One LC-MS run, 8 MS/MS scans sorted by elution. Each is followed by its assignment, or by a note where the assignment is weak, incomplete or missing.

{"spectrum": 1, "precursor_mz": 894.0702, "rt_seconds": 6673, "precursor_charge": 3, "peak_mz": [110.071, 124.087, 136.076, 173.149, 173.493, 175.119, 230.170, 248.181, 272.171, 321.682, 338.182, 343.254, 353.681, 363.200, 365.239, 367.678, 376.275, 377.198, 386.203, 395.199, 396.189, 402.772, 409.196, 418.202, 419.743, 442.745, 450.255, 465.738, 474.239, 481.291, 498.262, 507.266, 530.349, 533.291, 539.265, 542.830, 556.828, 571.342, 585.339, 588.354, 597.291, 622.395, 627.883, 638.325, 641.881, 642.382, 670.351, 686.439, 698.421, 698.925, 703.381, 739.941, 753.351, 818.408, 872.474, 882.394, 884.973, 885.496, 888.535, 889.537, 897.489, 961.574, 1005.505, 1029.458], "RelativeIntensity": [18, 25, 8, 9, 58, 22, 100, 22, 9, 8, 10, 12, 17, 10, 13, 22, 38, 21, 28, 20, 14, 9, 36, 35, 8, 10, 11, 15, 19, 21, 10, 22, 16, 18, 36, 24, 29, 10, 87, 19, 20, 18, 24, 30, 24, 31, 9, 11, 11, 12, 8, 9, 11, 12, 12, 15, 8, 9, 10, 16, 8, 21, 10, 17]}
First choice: [+229.1629]-YGM[+15.9949]HTLEINAC[+57.0215]DFEDTAQYR picked at isotope +1
Confidence: probable
Formula: C112[13C]4H172N29[15N]O39S2
Monoisotopic mass: 2678.1944 Da
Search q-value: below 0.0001
Interpreted peaks:
y1: 175.119
y2: 338.182
y5: 638.325
y6: 753.351
y7: 882.394
y8: 1029.458
b2: 450.255
b3: 597.291
b4 2+: 367.678
b5 2+: 418.202
b7 2+: 539.265
b3-CH4SO: 533.291
b4-CH4SO: 670.351
b5-H2O 2+: 409.196
b6-H2O 2+: 465.738
a1: 365.239
Imm-H: 110.071
Imm-Y: 136.076
whole tag: 230.170

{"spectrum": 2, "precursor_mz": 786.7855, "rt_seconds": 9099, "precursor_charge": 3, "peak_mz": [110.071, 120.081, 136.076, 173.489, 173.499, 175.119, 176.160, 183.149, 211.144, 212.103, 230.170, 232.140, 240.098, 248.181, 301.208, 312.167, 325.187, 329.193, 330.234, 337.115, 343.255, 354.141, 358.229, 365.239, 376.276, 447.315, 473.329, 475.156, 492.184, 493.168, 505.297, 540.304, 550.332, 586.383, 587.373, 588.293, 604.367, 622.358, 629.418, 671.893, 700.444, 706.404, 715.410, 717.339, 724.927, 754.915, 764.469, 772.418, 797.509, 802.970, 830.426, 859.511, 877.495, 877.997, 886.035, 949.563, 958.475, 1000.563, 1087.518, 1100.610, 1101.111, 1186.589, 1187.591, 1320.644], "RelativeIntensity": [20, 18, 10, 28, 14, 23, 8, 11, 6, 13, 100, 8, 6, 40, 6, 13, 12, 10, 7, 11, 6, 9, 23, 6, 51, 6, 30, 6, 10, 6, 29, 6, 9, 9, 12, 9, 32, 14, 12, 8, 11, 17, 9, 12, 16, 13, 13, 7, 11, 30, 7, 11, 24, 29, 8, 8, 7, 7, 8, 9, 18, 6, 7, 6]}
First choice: [+229.1629]-QFVPIK[+229.1629]VEQIEAGMPGR picked at isotope +1
Confidence: secure
Formula: C101[13C]8H179N25[15N]2O28S
Monoisotopic mass: 2356.3343 Da
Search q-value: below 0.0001
Interpreted peaks:
y1: 175.119
y2: 232.140
y3: 329.193
y6: 588.293
y7: 717.339
y8: 830.426
y9: 958.475
y10: 1087.518
y11: 1186.589
y14 2+: 877.495
y16 2+: 1000.563
b1: 358.229
b2: 505.297
b3: 604.367
b6 2+: 586.383
b8 2+: 700.444
b9 2+: 764.469
b13 2+: 949.563
y3-NH3: 312.167
a1: 330.234
Imm-F: 120.081
whole tag: 230.170
y14 2+ isotope: 877.997
y11 isotope: 1187.591

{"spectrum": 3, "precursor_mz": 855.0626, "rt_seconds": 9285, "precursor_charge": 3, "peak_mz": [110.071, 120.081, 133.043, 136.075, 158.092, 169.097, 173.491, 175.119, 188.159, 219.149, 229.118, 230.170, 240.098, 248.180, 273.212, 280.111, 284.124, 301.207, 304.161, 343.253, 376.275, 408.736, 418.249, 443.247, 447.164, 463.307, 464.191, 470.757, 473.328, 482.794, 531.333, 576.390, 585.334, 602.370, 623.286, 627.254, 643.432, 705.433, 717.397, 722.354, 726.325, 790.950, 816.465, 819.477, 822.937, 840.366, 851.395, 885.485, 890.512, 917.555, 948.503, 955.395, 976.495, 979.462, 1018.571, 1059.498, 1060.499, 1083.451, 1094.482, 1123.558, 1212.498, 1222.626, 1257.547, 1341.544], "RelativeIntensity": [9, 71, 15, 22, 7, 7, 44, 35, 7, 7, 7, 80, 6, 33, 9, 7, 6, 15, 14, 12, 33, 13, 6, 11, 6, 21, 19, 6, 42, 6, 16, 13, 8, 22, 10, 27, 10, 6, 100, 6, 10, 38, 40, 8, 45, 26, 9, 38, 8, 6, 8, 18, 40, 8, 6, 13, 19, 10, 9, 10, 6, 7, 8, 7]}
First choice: [+229.1629]-TSLADVC[+57.0215]FVEEQN[+0.9840]NVYC[+57.0215]ER
Confidence: probable
Formula: C105[13C]4H168N27[15N]O39S2
Monoisotopic mass: 2562.1569 Da
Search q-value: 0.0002
Interpreted peaks:
y1: 175.119
y2: 304.161
y3: 464.191
y4: 627.254
y5: 726.325
y6: 840.366
y7: 955.395
y8: 1083.451
y9: 1212.498
y10: 1341.544
b2: 418.249
b3: 531.333
b4: 602.370
b5: 717.397
b6: 816.465
b7: 976.495
b8: 1123.558
b9: 1222.626
y1-NH3: 158.092
y3-NH3: 447.164
a7: 948.503
internal VE: 229.118
Imm-F: 120.081
Imm-C(cam): 133.043
Imm-Y: 136.075
whole tag: 230.170

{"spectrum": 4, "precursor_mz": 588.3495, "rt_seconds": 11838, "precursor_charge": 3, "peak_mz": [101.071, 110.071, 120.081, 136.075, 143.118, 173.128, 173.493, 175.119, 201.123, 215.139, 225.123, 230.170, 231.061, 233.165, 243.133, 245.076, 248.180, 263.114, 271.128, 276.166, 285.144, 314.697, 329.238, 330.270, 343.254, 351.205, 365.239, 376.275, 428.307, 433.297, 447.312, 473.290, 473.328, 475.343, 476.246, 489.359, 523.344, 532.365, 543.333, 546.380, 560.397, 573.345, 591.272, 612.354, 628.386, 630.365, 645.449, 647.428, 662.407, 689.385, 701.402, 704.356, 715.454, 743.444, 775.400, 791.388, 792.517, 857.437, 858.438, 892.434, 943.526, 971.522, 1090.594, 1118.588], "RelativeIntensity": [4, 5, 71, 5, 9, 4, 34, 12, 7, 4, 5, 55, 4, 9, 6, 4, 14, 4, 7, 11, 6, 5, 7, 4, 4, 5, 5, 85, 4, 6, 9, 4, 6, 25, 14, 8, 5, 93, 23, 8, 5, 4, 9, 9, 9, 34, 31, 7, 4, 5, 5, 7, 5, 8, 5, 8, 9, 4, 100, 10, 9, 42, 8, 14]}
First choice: [+229.1629]-GLK[+100.0160]DDLFLGVK[+229.1629]
Confidence: probable
Formula: C76[13C]8H137N15[15N]2O23
Monoisotopic mass: 1762.0282 Da
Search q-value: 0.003
Interpreted peaks:
y1: 376.275
y2: 475.343
y3: 532.365
y4: 645.449
y5: 792.517
b3: 628.386
b3 2+: 314.697
b5: 858.438
b6: 971.522
b7: 1118.588
a6: 943.526
a7: 1090.594
internal DD: 231.061
Imm-F: 120.081
whole tag: 230.170

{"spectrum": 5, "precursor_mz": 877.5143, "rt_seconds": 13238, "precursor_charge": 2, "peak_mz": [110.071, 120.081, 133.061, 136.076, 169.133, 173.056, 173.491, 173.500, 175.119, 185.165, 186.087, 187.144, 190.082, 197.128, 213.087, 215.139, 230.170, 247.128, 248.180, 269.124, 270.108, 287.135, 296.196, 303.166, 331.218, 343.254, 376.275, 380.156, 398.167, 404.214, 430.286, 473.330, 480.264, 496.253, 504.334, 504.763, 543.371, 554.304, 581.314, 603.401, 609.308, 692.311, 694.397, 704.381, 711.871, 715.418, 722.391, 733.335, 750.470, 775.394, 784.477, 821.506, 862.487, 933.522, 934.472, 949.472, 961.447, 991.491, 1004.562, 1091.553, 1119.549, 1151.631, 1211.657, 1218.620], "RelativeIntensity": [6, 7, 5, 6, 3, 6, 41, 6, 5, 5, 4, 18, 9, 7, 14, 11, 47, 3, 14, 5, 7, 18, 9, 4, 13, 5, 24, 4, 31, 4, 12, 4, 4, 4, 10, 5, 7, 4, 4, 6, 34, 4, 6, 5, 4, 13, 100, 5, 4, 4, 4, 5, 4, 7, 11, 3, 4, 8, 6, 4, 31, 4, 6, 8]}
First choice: [+229.1629]-TVLGN[+0.9840]FAAFVQK[+229.1629]
Confidence: secure
Formula: C77[13C]8H134N16[15N]2O21
Monoisotopic mass: 1753.0180 Da
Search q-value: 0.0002
Interpreted peaks:
y1: 376.275
y2: 504.334
y3: 603.401
y4: 750.470
y5: 821.506
y9: 1211.657
b1: 331.218
b2: 430.286
b3: 543.371
b5: 715.418
b6: 862.487
b7: 933.522
b8: 1004.562
b9: 1151.631
Imm-F: 120.081
whole tag: 230.170

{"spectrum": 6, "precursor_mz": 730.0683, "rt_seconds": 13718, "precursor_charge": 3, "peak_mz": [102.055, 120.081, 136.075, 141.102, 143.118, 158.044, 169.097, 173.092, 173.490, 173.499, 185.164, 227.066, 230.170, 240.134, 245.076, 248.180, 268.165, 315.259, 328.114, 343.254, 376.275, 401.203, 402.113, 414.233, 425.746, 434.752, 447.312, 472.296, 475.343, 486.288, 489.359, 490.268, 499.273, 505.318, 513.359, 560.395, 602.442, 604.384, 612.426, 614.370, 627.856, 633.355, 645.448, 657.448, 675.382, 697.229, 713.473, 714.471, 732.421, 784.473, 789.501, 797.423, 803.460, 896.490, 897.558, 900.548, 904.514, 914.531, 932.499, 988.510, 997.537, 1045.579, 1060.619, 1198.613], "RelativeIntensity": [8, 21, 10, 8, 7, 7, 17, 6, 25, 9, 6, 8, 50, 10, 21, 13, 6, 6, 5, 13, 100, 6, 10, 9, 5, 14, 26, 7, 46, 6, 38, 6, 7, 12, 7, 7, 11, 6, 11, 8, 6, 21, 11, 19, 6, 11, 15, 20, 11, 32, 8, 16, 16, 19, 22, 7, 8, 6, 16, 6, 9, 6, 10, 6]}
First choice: [+229.1629]-LELD[-18.0106]DVTSNMEQIIK[+229.1629]
Confidence: uncertain
Not ruled out: [+229.1629]-LELDD[-18.0106]VTSNMEQIIK[+229.1629] (uncertain)
Localization is not certain.
Interpreted peaks (best match):
y1: 376.275
y2: 489.359
y3: 602.442
b1: 343.254
b2: 472.296
b5: 797.423
b6: 896.490
b7: 997.537
b9: 1198.613
y4-NH3: 713.473
a1: 315.259
Imm-E: 102.055
whole tag: 230.170

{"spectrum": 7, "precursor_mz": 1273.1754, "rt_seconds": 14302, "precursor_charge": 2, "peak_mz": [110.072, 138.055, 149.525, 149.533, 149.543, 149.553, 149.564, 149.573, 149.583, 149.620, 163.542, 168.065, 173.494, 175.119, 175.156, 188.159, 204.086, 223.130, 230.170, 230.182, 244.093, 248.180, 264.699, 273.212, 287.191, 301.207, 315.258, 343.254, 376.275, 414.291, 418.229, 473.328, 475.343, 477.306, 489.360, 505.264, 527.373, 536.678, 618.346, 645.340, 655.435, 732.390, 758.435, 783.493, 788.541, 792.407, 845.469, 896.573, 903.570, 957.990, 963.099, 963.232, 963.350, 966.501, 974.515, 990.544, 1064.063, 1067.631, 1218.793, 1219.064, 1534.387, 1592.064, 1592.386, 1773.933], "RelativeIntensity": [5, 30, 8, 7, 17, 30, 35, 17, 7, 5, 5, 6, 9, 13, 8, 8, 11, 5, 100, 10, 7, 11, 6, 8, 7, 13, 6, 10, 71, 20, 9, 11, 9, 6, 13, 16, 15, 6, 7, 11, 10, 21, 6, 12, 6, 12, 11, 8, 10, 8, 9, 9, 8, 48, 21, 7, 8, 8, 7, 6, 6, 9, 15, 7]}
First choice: [+229.1629]-GMSLNLEPDNVGVVVFGN[-17.0265]DK[+229.1629]
Confidence: favoured
Interpreted peaks:
y1: 376.275
y4: 645.340
y5: 792.407
y7: 990.544
b1: 287.191
b2: 418.229
b3: 505.264
b4: 618.346
b5: 732.390
b6: 845.469
b7: 974.515
whole tag: 230.170

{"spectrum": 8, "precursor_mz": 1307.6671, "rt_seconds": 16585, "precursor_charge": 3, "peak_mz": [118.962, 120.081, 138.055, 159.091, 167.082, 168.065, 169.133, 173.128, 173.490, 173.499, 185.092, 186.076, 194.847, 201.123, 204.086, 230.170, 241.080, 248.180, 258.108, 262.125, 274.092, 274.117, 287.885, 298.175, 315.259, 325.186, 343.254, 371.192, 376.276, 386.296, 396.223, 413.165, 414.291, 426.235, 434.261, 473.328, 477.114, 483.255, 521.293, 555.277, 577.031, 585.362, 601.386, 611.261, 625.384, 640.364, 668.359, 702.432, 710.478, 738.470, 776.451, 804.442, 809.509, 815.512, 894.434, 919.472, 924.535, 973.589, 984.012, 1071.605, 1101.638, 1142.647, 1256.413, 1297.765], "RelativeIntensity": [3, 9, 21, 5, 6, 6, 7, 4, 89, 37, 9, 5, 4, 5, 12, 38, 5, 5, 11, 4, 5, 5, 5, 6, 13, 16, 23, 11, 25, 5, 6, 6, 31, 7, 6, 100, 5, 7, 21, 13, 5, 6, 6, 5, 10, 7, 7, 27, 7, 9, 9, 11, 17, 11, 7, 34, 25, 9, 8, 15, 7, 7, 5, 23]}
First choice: [+229.1629]-GFSPSVDWDTVDFDSAPSIQELPVQSAITQPK[+229.1629] picked at isotope +1
Confidence: favoured
Not ruled out: [+229.1629]-GFSPSVDWDTVDFDSAPSIQ[+0.9840]ELPVQSAITQPK[+229.1629] (outside chance)
The 1 Da shift has two readings: isotope or deamidation.
Interpreted peaks (best match):
y1: 376.276
y2: 473.328
y3: 601.386
y4: 702.432
y5: 815.512
y7: 973.589
y8: 1101.638
y10: 1297.765
b2: 434.261
b3: 521.293
b6: 804.442
b7: 919.472
a6: 776.451
internal PSI: 298.175
internal PVQ: 325.186
internal IQE: 371.192
internal PSIQ: 426.235
internal PVQSA: 483.255
internal PSIQE: 555.277
internal PSIQEL: 668.359
Imm-F: 120.081
Imm-W: 159.091
whole tag: 230.170

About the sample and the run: Species: Sus scrofa domesticus. Experimental condition: strain: Large White; material: myocardial tissue. Digested with trypsin. Instrument: Orbitrap Fusion, HCD.